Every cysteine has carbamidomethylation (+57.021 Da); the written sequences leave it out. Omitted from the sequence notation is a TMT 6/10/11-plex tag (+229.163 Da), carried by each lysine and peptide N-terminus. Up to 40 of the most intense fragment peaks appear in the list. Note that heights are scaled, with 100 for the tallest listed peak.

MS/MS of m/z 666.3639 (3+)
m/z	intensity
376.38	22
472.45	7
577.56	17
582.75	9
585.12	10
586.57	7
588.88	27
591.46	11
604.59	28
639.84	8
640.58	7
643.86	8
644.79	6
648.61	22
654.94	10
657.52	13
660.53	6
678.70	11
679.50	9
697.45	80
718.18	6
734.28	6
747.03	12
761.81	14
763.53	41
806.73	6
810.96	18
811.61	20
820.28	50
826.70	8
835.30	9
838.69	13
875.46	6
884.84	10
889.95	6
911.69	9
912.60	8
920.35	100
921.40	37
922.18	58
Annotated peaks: 376.38 -> y1 +K; 604.59 -> y3 +VE; 838.69 -> y5 +PD(na); 763.53 -> y11 2+; 820.28 -> y12 2+ +L; 472.45 -> b2 +EL; 640.58 -> b4 +PA; 826.70 -> b5 +W; 697.45 -> b10 2+; 747.03 -> b11 2+ +V; 577.56 -> y8-H2O 2+; 660.53 -> parent-H2O 3+
Leading candidate: ELPAWVSFPDVEK with a sodium ion in place of a proton (+21.982 Da) (unlocalised)
Chance of being right: 90%
Could also be: none found
Species: Mus musculus

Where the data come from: The sample was obtained from Mus musculus. Conditions of this sample: strain: Diversity Outbred; material: heart; mixed in run: 10 mice of ages 6, 12 and 18 months, both sexes. Protease for the digest: trypsin. Spectra were acquired by CID fragmentation; the instrument was Orbitrap Fusion. Fragment m/z values are accurate only to about 0.5.